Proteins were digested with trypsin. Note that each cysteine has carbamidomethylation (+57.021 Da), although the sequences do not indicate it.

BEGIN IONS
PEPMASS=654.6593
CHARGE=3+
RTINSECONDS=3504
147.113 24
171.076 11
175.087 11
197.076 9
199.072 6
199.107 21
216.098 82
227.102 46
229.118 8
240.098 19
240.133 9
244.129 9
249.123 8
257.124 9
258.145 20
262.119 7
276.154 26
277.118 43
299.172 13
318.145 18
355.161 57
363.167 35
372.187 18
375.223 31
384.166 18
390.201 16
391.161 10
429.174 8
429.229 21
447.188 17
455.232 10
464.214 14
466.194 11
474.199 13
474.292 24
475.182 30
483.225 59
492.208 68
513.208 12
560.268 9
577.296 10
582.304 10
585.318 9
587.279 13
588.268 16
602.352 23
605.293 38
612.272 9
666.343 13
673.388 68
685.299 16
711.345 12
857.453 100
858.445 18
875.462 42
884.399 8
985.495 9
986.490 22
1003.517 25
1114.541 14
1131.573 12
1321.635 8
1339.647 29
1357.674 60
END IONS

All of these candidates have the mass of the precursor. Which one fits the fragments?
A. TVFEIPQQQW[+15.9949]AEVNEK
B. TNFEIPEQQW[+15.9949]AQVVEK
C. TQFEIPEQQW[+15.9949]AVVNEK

Pick B, TNFEIPEQQW[+15.9949]AQVVEK.

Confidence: highly likely
Explained peaks: 147.11 is y1, 199.07 is b2-NH3, 199.11 is internal-PE-CO, 216.10 is b2, 227.10 is internal-PE, 229.12 is internal-VE, 249.12 is internal-FE-CO, 257.12 is internal-QQ, 258.15 is y2-H2O, 262.12 is internal-NF, 276.15 is y2, 277.12 is internal-FE, 299.17 is internal-AQV, 355.16 is internal-PEQ, 363.17 is b3, 375.22 is y3, 390.20 is internal-FEI, 391.16 is internal-NFE, 429.23 is y7-H2O++, 464.21 is a4, 474.20 is b4-H2O, 474.29 is y4, 475.18 is b4-NH3, 492.21 is b4, 577.30 is a5, 585.32 is y5-NH3, 587.28 is b5-H2O, 588.27 is b5-NH3, 602.35 is y5, 605.29 is b5, 673.39 is y6, 857.45 is y7-H2O, 875.46 is y7, 986.49 is y8-NH3, 1003.52 is y8, 1131.57 is y9, 1357.67 is y11